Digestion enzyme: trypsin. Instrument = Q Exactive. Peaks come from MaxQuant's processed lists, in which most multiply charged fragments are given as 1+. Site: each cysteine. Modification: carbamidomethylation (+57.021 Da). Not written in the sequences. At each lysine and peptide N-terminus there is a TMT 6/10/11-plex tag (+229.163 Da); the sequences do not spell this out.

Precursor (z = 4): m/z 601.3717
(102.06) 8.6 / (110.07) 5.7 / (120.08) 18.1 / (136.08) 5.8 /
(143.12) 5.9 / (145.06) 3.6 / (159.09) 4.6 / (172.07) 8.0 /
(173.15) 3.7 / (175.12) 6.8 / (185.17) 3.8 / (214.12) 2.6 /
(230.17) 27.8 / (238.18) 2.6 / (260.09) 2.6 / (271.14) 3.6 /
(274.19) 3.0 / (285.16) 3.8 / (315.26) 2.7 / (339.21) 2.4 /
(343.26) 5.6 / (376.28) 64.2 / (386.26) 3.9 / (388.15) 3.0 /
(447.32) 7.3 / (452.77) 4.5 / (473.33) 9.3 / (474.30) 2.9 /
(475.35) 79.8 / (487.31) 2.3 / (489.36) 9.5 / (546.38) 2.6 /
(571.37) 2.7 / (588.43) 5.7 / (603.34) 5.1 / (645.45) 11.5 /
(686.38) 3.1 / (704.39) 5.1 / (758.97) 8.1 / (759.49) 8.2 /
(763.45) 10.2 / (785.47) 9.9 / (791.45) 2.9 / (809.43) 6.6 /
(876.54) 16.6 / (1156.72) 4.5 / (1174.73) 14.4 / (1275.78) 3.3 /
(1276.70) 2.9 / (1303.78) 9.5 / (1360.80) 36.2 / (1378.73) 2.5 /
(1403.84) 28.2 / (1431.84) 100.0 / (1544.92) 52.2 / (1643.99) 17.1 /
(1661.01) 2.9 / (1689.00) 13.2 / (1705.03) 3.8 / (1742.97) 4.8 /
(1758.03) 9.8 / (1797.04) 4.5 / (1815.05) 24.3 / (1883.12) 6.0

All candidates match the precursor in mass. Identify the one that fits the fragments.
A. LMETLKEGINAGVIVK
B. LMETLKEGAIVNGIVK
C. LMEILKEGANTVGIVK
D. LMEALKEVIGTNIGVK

B, sequence LMETLKEGAIVNGIVK.

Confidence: firm, 99%
Peak assignments: 1431.84 b9, 475.35 y2, 376.28 y1, 1544.92 b10, 1360.80 b8, 1403.84 a9, 230.17 cleaved tag, 1815.05 b13, 1643.99 b11, 1174.73 b6, 645.45 y4, 1758.03 b12, 1303.78 b7, 102.06 immonium E, 172.07 int(NG), 588.43 y3, 343.26 b1, 603.34 b3, 704.39 b4, 1156.72 b6-H2O, 1797.04 b13-H2O, 285.16 int(NGI), 271.14 int(VNG), 1275.78 a7, 686.38 b4-H2O, 474.30 b2, 315.26 a1, 238.18 y2++, 214.12 int(VN), 487.31 int(KE)